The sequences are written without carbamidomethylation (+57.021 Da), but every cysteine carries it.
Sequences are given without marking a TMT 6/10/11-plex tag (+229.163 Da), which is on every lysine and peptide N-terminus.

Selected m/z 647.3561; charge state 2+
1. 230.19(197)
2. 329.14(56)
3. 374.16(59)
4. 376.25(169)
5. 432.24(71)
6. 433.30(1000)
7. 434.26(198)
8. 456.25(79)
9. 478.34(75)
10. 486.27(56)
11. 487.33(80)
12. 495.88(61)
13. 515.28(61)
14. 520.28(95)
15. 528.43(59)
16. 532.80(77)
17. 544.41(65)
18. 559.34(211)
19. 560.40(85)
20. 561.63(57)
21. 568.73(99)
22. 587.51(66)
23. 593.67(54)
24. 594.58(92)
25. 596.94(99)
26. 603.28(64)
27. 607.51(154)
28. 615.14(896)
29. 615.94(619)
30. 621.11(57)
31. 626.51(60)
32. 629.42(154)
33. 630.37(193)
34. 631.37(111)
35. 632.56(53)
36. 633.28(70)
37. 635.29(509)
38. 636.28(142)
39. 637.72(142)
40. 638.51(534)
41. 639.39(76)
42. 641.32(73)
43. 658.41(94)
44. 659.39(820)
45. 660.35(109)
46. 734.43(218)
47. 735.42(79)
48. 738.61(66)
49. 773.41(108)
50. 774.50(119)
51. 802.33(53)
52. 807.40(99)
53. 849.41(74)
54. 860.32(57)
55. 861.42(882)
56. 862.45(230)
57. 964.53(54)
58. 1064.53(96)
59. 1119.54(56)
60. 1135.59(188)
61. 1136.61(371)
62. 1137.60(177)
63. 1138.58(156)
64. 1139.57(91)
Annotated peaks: [(433.30, "y2"), (861.42, "b7"), (659.39, "b5"), (638.51, "precursor-H2O++"), (635.29, "y4"), (862.45, "b7 13C"), (434.26, "y2 13C"), (376.25, "y1"), (636.28, "y4 13C"), (660.35, "b5 13C"), (807.40, "y6"), (487.33, "b3"), (641.32, "b5-H2O"), (544.41, "b4"), (374.16, "b2")]
Peptide: GSLGDSDGK
Match probability: 99%
Next best: none close
Calculated mass: 1292.6978 Da; Intensity explained: 44%; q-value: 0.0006; Species: Homo sapiens; Precursor neutral mass: 1292.698 Da; Stretches of unproven order: G1-S2, S6-D7

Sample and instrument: The sample originates from Homo sapiens. The study used BioID2 proximity labeling in intact cells to find proteins that selectively interact with the GTP-bound (active) form of Gαi1. Biotinylated proteins from cells expressing BioID2-tagged Gαi1 constructs, including a constitutively active mutant, were compared by TMT 10-plex quantitative proteomics. All conditions are multiplexed in one pooled, fractionated sample. Digestion was done with trypsin. Recorded with CID fragmentation (instrument: Orbitrap Fusion). Expect fragment mass errors of up to 0.5 m/z.